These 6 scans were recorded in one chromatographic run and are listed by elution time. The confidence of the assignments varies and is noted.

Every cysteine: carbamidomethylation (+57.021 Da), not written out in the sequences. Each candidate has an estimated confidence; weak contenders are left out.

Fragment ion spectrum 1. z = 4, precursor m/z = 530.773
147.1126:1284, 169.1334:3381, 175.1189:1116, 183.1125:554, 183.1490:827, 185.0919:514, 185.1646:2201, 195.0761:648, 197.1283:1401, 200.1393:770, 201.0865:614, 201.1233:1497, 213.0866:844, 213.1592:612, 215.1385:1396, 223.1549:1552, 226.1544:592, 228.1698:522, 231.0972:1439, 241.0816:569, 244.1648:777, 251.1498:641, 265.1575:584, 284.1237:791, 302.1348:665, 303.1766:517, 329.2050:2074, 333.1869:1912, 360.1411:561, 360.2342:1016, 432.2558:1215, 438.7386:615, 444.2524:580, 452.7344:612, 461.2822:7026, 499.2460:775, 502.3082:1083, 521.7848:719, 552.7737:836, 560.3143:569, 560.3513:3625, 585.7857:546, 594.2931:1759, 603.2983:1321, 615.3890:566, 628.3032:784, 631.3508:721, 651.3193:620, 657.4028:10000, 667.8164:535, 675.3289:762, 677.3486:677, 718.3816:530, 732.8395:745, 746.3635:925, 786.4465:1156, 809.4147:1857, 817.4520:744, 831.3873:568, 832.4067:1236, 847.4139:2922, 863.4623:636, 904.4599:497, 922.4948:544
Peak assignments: 657.4028 y6, 461.2822 y4, 560.3513 y5, 169.1334 internal PV-CO, 329.2050 y6(2+), 594.2931 b12-H2O(2+), 201.1233 internal VT, 231.0972 internal ET, 197.1283 internal PV, 603.2983 b12(2+), 147.1126 y1, 786.4465 y7, 360.2342 y3, 213.0866 internal ET-H2O, 552.7737 b11(2+), 284.1237 internal AET-H2O, 302.1348 internal AET, 651.3193 b6, 201.0865 internal AE, 452.7344 b9(2+), 444.2524 y4-NH3, 360.1411 internal ETE, 183.1125 internal VT-H2O, 667.8164 b13(2+), 228.1698 b2, 904.4599 b9
Shortlist:
1. KVN[Deamidated]GNHGPVAETEEPVTGRK (more likely than not, 75%)
2. KVNGN[Deamidated]HGPVAETEEPVTGRK (less likely, 20%)
The site of the modification is ambiguous.

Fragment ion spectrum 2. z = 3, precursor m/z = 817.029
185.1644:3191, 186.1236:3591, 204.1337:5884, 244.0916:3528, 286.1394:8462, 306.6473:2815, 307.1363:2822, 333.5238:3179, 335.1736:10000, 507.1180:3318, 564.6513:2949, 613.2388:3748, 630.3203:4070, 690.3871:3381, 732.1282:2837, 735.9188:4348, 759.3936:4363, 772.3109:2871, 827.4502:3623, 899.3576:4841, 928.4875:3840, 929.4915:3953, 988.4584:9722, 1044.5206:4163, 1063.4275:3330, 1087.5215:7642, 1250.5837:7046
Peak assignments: 335.1736 y3, 204.1337 y2, 899.3576 b9, 929.4915 y8 iso1, 928.4875 y8, 613.2388 b5, 827.4502 y7, 186.1236 y2-H2O, 690.3871 y6
Shortlist:
1. SSWHDASAGYNETDTHLEIMGK (highly likely, 90%)
Mods: none
Matched intensity: 35%
Cleavages seen: 7 of 21

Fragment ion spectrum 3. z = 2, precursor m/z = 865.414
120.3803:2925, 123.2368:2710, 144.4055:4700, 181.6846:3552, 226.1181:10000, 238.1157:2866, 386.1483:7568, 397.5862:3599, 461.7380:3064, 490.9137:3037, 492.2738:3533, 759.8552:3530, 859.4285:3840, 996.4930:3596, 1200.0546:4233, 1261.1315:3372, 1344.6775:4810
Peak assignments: 226.1181 b2, 386.1483 b3, 1344.6775 y13, 859.4285 y8
Shortlist:
1. PQCPSLSTPDGWGVTK (about even, 60%)

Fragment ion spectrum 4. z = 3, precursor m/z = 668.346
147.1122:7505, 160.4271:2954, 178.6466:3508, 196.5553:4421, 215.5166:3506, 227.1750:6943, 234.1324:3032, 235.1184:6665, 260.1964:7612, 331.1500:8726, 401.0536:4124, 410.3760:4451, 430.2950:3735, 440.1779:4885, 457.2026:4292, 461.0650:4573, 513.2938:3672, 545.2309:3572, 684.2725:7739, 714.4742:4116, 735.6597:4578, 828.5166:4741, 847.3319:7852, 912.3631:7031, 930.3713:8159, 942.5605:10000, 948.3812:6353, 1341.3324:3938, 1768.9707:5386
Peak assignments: 942.5605 y8, 331.1500 b3-H2O, 930.3713 b8-H2O, 847.3319 b7, 684.2725 b6, 260.1964 y2, 147.1122 y1, 227.1750 internal IL, 235.1184 b2, 948.3812 b8, 828.5166 y7, 457.2026 internal INND, 714.4742 y6
Shortlist:
1. HPNYN[Deamidated]GYTINNDILLIK (highly likely, 85%)
2. HPN[Deamidated]YNGYTINNDILLIK (less likely, 10%)
The site of the modification is ambiguous.
Mods: deamidation on N5
Matched intensity: 57%
Cleavages seen: 9 of 16

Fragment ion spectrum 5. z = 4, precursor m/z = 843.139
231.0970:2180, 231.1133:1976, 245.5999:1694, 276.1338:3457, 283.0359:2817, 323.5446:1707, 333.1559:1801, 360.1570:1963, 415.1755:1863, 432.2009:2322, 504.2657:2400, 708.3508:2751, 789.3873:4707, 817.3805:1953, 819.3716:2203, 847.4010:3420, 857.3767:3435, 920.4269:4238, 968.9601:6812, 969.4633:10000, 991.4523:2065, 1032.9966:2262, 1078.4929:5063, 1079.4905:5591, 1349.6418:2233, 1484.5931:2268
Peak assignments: 969.4633 y16(2+) iso1, 968.9601 y16(2+), 789.3873 y13(2+), 920.4269 y15(2+), 857.3767 b7, 708.3508 y5, 432.2009 y3, 1032.9966 y17(2+), 360.1570 internal PFN[Deamidated], 415.1755 y3-NH3
Shortlist:
1. LDHNTEFFTEAQPFN[Deamidated]GRPNSMQVYIPCR (highly likely, 90%)
Mods: deamidation on N15
Matched intensity: 49%
Cleavages seen: 7 of 27

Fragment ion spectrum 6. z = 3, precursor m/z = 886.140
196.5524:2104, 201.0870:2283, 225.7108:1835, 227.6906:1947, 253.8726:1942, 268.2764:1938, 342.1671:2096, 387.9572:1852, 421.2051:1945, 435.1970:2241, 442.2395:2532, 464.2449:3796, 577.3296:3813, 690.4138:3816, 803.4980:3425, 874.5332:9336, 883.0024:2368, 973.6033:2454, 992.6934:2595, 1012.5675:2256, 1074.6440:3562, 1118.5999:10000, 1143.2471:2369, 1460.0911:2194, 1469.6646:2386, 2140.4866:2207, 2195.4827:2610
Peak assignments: 1118.5999 y21(2+), 874.5332 y8, 690.4138 y6, 577.3296 y5, 464.2449 y4, 1074.6440 y10, 803.4980 y7, 973.6033 y9, 1469.6646 b14, 201.0870 internal AE, 1012.5675 y19(2+), 421.2051 b4
Shortlist:
1. VGYTPDVLTDSVAELTVALLLTTSR plus a sodium ion in place of a proton (+21.982 Da), site not determined (about even, 40%)

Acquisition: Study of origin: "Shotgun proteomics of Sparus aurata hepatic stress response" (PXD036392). Source organism: Sparus aurata. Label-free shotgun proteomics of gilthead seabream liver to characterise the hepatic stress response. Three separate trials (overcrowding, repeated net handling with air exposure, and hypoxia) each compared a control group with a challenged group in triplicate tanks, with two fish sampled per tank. Digestion of the proteins employed trypsin. MS/MS acquired on Q Exactive.